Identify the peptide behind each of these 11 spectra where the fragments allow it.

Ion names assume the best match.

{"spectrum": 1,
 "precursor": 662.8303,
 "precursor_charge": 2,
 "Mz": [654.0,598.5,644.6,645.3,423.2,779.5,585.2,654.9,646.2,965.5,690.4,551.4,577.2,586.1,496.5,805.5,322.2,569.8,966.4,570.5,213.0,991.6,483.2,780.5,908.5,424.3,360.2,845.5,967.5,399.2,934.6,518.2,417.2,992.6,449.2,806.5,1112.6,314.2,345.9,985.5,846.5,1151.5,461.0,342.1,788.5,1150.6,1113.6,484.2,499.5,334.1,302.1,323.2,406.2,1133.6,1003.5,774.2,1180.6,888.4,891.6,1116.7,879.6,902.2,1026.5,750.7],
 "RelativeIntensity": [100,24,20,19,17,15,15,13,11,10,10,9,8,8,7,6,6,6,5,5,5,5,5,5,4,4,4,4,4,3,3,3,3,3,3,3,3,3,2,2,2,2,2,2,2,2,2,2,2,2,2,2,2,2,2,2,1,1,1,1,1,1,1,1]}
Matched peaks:
- 322.2: y2 +FR
- 423.2: y3 +T
- 551.4: y4 +K
- 779.5: y6 +DL
- 908.5: y7 +E
- 965.5: y8 +G
- 483.2: y8^2
- 1112.6: y9 +F
- 585.2: y10^2 +G
- 213.0: b2 +[Delta:H(2)C(2)]-EG
- 360.2: b3 +F
- 417.2: b4 +G
- 1003.5: b9
- 1150.6: b10 +F
- 1151.5: y10-H2O
- 342.1: b3-H2O
- 399.2: b4-H2O
- 985.5: b9-H2O
- 518.2: a5
- 654.0: p-H2O^2
- 424.3: y3 M+1
- 780.5: y6 M+1
- 966.4: y8 M+1
- 1113.6: y9 M+1
Shortlist:
1. [Delta:H(2)C(2)]-EGFGEDLKTFR	moderate, 80%

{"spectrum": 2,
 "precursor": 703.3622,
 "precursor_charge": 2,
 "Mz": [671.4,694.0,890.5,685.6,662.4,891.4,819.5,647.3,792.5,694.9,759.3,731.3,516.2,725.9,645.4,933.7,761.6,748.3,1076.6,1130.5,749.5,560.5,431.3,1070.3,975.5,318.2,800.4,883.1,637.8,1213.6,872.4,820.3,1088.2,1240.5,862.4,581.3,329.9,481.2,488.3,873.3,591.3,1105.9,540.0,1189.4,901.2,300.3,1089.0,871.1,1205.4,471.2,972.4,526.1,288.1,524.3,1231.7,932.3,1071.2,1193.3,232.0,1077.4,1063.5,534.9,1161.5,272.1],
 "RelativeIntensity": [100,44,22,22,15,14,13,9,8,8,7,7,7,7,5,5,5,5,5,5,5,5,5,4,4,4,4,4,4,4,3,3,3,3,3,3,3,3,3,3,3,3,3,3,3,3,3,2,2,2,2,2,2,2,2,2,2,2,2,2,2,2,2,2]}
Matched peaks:
- 318.2: y2 +E[Methyl]R
- 431.3: y3 +L
- 560.5: y4 +E
- 647.3: y5 +S
- 748.3: y6 +T
- 819.5: y7 +A
- 890.5: y8 +A
- 516.2: b5
- 975.5: b10
- 1231.7: b12 +LE[Methyl]
- 872.4: y8-H2O
- 1213.6: b12-H2O
- 488.3: a5
- 694.0: p-H2O^2
- 820.3: y7 M+1
- 891.4: y8 M+1
Shortlist:
1. LSDSIAATSELE[Methyl]R	strong, 90%
Formula: C58H100N16O24
Explained intensity: 33%
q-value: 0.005

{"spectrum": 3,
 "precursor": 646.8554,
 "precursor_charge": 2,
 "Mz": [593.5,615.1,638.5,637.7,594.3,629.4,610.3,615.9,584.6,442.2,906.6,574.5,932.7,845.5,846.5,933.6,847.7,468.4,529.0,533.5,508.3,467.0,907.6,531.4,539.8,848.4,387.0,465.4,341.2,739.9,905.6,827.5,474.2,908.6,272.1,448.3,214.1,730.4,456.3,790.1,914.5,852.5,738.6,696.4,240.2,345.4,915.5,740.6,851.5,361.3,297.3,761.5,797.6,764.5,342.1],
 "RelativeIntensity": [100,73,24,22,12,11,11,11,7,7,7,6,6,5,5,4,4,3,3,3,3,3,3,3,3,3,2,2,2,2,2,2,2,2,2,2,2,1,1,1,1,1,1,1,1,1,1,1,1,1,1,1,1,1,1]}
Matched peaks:
- 442.2: y4
- 610.3: y6 +PA
- 906.6: y9 +PAK
- 387.0: b3 +[Delta:H(2)C(2)]-VNM[Oxidation]
- 467.0: b4-NH3
- 637.7: p-H2O^2
- 907.6: y9 M+1
Shortlist:
1. [Delta:H(2)C(2)]-VNM[Oxidation]PAKPAPPTK	weak, 50%

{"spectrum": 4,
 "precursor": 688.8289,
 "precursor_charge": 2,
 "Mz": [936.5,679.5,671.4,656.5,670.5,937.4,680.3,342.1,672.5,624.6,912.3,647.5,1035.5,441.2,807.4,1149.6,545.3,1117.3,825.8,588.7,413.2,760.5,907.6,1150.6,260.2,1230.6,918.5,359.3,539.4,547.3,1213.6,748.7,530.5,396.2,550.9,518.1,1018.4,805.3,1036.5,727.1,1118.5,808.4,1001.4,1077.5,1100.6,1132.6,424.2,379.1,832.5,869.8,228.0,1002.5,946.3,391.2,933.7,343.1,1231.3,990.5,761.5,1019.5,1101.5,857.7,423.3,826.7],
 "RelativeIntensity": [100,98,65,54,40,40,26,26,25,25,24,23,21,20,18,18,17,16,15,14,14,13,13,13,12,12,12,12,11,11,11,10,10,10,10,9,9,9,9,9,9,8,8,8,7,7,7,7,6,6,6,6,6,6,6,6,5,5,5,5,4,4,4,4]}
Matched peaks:
- 260.2: y2 +LK
- 359.3: y3 +V
- 545.3: y4 +W
- 807.4: y6 +M[Oxidation]D
- 936.5: y7 +E
- 1035.5: y8 +V
- 1149.6: y9 +N
- 228.0: b2 +[Delta:H(2)C(2)]-SN
- 342.1: b3 +N
- 441.2: b4 +V
- 1018.4: b8
- 1230.6: b10 +VL
- 918.5: y7-H2O
- 1132.6: y9-NH3
- 423.3: b4-H2O
- 424.2: b4-NH3
- 1001.4: b8-NH3
- 1213.6: b10-NH3
- 413.2: a4
- 990.5: a8
- 679.5: p-H2O^2
- 808.4: y6 M+1
- 937.4: y7 M+1
- 1002.5: b8-NH3 M+1
- 1019.5: b8 M+1
- 1036.5: y8 M+1
- 1150.6: y9 M+1
Shortlist:
1. [Delta:H(2)C(2)]-SNNVEM[Oxidation]DWVLK	weak, 55%

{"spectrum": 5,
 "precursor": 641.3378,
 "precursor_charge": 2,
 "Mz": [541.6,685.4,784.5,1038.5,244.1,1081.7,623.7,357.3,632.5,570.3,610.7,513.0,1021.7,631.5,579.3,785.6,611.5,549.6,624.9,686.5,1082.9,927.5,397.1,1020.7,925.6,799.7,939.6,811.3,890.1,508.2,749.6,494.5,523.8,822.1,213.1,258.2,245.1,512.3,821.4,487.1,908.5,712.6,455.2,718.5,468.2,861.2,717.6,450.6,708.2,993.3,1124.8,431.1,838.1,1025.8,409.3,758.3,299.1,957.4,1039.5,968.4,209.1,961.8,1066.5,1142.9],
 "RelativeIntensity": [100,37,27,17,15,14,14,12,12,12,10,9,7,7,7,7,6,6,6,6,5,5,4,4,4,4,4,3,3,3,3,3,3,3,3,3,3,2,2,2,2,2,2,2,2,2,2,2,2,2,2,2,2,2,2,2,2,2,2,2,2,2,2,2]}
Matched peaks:
- 244.1: y2 +PK
- 357.3: y3 +L
- 570.3: y5 +VN
- 685.4: y6 +D
- 784.5: y7 +V
- 927.5: y8 +E[Methyl]
- 513.0: y9^2 +P
- 1081.7: y10 +G
- 541.6: y10^2
- 258.2: b3 +GE[Methyl]G
- 811.3: b8
- 925.6: b9 +N
- 1038.5: b10 +L
- 579.3: b6-H2O
- 908.5: b9-NH3
- 632.5: p-H2O^2
- 686.5: y6 M+1
- 785.6: y7 M+1
- 1039.5: b10 M+1
- 1082.9: y10 M+1
Shortlist:
1. GE[Methyl]GPE[Methyl]VDVNLPK	strong, 90%
Formula: C56H92N14O20
Explained intensity: 67%

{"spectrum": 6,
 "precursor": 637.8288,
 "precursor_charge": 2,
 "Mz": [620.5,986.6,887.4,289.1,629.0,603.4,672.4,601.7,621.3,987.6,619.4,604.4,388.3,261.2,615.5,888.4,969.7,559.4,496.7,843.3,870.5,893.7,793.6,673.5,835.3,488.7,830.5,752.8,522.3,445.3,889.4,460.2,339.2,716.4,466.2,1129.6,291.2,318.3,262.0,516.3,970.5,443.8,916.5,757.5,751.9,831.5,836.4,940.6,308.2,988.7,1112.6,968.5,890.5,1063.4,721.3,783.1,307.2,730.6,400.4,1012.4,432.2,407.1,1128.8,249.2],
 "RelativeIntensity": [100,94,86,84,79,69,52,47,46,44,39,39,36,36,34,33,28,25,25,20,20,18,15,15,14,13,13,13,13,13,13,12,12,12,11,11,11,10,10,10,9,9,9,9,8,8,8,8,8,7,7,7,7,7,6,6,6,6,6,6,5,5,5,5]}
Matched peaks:
- 318.3: y3 +GNK
- 432.2: y4 +N
- 603.4: y6 +GN
- 716.4: y7 +L
- 830.5: y8 +N
- 887.4: y9 +G
- 986.6: y10 +V
- 289.1: b2 +[Delta:H(2)C(2)]-VY
- 388.3: b3 +V
- 445.3: b4 +G
- 559.4: b5 +N
- 672.4: b6 +L
- 843.3: b8 +GN
- 1128.8: b11 +NGN
- 968.5: y10-H2O
- 940.6: b9-NH3
- 261.2: y2 or a2
- 629.0: p-H2O^2
- 673.5: b6 M+1
- 831.5: y8 M+1
- 888.4: y9 M+1
- 987.6: y10 M+1
Shortlist:
1. [Delta:H(2)C(2)]-VYVGNLGNNGNK	strong, 85%
Explained intensity: 52%
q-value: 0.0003

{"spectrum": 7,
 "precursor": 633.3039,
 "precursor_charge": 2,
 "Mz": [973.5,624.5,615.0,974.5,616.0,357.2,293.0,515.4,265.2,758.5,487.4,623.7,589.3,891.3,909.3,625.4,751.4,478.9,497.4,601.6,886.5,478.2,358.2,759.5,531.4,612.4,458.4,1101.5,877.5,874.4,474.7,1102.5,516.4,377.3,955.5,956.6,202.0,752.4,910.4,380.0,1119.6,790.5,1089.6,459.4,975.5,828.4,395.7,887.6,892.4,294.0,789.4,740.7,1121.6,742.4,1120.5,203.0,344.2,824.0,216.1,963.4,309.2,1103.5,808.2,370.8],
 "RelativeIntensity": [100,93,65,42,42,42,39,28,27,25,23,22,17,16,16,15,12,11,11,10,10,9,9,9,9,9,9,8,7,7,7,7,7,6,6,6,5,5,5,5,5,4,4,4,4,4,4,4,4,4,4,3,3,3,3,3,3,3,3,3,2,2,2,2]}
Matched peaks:
- 357.2: y3 +PLK
- 458.4: y4 +T
- 515.4: y5 +G
- 758.5: y7 +QN[Deamidated]
- 886.5: y8 +Q
- 973.5: y9 +S
- 487.4: y9^2
- 293.0: b2 +YE
- 751.4: b6
- 808.2: b7 +G
- 909.3: b8 +T
- 1119.6: b10 +PL
- 497.4: y5-H2O
- 612.4: y6-H2O
- 955.5: y9-H2O
- 790.5: b7-H2O
- 891.3: b8-H2O
- 1101.5: b10-H2O
- 265.2: a2
- 624.5: p-H2O^2
- 358.2: y3 M+1
- 516.4: y5 M+1
- 752.4: b6 M+1
- 759.5: y7 M+1
- 887.6: y8 M+1
- 910.4: b8 M+1
- 974.5: y9 M+1
- 1120.5: b10 M+1
Shortlist:
1. YESQQN[Deamidated]GTPLK	strong, 85%
2. YESQQ[Deamidated]NGTPLK	very weak, 10%
Too few site-determining ions to place the modification firmly.
Formula: C54H84N14O21
Explained intensity: 64%

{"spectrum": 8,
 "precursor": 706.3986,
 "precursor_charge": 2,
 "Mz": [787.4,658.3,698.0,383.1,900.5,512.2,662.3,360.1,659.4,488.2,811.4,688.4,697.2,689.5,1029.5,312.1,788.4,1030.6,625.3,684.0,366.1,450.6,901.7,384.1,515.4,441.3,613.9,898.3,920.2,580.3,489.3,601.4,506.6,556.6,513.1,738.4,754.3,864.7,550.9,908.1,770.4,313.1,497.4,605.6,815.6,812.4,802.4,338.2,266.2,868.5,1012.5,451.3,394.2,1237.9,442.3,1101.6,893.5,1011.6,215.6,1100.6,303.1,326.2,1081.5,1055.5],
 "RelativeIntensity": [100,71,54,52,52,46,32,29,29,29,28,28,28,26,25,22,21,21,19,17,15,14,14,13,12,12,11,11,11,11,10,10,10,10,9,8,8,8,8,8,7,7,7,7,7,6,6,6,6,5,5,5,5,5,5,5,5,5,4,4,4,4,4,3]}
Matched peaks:
- 658.3: y5
- 787.4: y6 +E
- 394.2: y6^2
- 900.5: y7 +I
- 450.6: y7^2
- 1029.5: y8 +E
- 515.4: y8^2
- 580.3: y9^2 +E
- 383.1: b3 +[Delta:H(2)C(2)]-LNE
- 512.2: b4 +E
- 625.3: b5 +I
- 754.3: b6 +E
- 770.4: y6-NH3
- 1011.6: y8-H2O
- 1012.5: y8-NH3
- 366.1: b3-NH3
- 697.2: p-H2O^2
- 384.1: b3 M+1
- 513.1: b4 M+1
- 659.4: y5 M+1
- 788.4: y6 M+1
- 901.7: y7 M+1
Shortlist:
1. [Delta:H(2)C(2)]-LNEEIERLKNK	strong, 90%
Explained intensity: 53%
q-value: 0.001

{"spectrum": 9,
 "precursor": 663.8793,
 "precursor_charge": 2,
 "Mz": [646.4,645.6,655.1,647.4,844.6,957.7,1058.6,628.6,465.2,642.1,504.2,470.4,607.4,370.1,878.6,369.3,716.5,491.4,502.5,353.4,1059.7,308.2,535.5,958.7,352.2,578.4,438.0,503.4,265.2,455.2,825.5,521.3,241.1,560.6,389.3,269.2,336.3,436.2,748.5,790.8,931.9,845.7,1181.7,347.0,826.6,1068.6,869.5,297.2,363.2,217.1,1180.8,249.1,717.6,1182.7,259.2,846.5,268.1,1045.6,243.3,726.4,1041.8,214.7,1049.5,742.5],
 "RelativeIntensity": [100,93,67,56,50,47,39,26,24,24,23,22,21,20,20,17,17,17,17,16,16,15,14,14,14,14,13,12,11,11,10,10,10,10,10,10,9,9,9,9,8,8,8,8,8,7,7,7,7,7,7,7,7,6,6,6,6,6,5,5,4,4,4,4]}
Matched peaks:
- 502.5: y4
- 716.5: y6 +DV
- 844.6: y7 +Q
- 957.7: y8 +L
- 1058.6: y9 +T
- 269.2: b2 +[Delta:H(2)C(2)]-EL
- 370.1: b3 +T
- 726.4: b6 +LQD
- 825.5: b7 +V
- 1180.8: b10 +ELL
- 243.3: y2-NH3
- 1041.8: y9-NH3
- 352.2: b3-H2O
- 465.2: b4-H2O
- 1049.5: b9-H2O
- 241.1: a2
- 655.1: p-H2O^2
- 717.6: y6 M+1
- 845.7: y7 M+1
- 958.7: y8 M+1
- 1059.7: y9 M+1
Shortlist:
1. [Delta:H(2)C(2)]-ELTLQDVELLK	moderate, 70%

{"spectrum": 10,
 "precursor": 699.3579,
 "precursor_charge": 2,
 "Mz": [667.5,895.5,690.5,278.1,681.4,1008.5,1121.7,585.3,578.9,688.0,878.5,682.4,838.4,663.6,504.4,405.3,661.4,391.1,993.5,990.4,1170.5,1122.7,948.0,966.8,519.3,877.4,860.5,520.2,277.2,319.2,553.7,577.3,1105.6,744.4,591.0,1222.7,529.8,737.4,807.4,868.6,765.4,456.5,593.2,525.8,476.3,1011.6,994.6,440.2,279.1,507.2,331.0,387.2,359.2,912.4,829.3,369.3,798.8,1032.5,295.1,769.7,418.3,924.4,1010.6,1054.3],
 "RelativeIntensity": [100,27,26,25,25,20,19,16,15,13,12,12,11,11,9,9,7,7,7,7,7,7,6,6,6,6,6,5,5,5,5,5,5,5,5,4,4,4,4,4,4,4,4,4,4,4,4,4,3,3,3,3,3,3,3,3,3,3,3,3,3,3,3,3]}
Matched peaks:
- 319.2: y3 +TAK
- 765.4: y7
- 878.5: y8 +L
- 993.5: y9 +D
- 1121.7: y10 +Q
- 277.2: b2 +[Delta:H(2)C(2)]-HL
- 405.3: b3 +Q
- 860.5: y8-H2O
- 690.5: p-H2O^2
- 994.6: y9 M+1
- 1122.7: y10 M+1
Shortlist:
1. [Delta:H(2)C(2)]-HLQDLM[Oxidation]EGLTAK	strong, 85%
Explained intensity: 18%
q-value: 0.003

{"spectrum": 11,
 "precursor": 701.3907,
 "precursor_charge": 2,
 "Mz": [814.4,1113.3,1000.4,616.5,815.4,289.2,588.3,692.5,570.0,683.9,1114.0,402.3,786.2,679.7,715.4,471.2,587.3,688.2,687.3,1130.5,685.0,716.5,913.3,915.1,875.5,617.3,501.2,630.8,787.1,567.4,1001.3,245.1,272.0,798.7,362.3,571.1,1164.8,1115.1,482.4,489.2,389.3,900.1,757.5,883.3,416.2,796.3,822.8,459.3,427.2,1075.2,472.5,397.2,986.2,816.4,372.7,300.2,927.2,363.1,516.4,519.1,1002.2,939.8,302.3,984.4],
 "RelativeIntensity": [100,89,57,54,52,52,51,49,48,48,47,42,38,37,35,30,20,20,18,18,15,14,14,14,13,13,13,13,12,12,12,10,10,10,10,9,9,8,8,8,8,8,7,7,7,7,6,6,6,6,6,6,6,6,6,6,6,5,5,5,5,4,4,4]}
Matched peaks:
- 289.2: y2 +NR
- 501.2: y4 +VL
- 616.5: y5 +D
- 715.4: y6 +V
- 814.4: y7 +V
- 913.3: y8 +V
- 489.2: b4
- 588.3: b5 +V
- 687.3: b6 +V
- 786.2: b7 +V
- 272.0: y2-NH3
- 796.3: y7-H2O
- 471.2: b4-H2O
- 883.3: b8-H2O
- 245.1: a2
- 402.3: y3 or b3
- 1000.4: y9 or b9
- 692.5: p-H2O^2
- 617.3: y5 M+1
- 716.5: y6 M+1
- 787.1: b7 M+1
- 815.4: y7 M+1
Shortlist:
1. [Delta:H(2)C(2)]-VFESVVVDVLNR	strong, 90%
Explained intensity: 54%
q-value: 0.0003

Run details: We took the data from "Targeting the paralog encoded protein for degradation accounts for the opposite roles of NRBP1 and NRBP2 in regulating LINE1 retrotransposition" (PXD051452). Species of origin: Homo sapiens. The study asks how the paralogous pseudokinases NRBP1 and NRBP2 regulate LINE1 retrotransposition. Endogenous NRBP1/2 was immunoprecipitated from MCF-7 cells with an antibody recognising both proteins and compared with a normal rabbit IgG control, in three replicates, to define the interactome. The proteins had been digested by trypsin. Fragments were measured at unit resolution, so match them within 0.5 m/z.